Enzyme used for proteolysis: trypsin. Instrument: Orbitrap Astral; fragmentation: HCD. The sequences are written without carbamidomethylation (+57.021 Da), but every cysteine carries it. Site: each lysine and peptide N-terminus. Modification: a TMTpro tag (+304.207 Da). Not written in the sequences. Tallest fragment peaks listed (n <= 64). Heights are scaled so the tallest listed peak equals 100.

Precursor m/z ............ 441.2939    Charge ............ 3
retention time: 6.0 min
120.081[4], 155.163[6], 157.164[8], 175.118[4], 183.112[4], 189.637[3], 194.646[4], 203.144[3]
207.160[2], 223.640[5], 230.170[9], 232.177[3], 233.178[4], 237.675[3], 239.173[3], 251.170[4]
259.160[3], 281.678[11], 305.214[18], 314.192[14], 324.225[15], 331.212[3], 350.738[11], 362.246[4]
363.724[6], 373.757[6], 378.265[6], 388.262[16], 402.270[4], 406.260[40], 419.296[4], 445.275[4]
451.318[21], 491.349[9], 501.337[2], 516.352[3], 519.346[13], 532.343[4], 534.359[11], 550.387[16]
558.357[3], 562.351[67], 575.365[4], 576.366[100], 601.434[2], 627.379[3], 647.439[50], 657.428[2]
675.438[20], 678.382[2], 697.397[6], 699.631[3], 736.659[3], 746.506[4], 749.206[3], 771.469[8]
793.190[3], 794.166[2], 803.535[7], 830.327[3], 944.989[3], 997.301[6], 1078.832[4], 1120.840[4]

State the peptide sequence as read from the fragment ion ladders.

From precursor m/z 441.2939 and charge 3+, the neutral mass comes to 1320.860 Da.

y series, C-terminal end first, starting from the mass of water plus a proton (19.018):
y1 451.318: +432.300 = K(+304.21)
y2 550.387: +99.069 = V
y3 647.439: +97.052 = P
y4 746.506: +99.067 = V
From the last y ion to the whole peptide (MH+): 575.36 = a gap of unknown composition

Here is the b series, read from the N-terminus and starting from a proton (1.007):
b1 406.260: +405.253 = T with the terminal +304.21
b3 576.366: +170.106 = a gap that fits A + V, or G + L/I (order open)
b4 675.438: +99.072 = V
Gap between the last b ion and the whole peptide (MH+, less water): 628.42 = a gap of unknown composition

Reading, N- to C-terminus: T<gap 170.106>VPVK (unresolved stretches are given as masses).

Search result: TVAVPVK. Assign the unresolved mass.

VA weighs 170.106, for the gap of 170.106.
Total: 1320.863 Da calculated, 1320.860 Da from the precursor.

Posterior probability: 95%
Peaks accounted for:
mz,ion
451.318,y1
550.387,y2
647.439,y3
324.225,y3^2
746.506,y4
373.757,y4^2
406.260,b1
576.366,b3
675.438,b4
558.357,b3-H2O
657.428,b4-H2O
378.265,a1
305.214,tag ion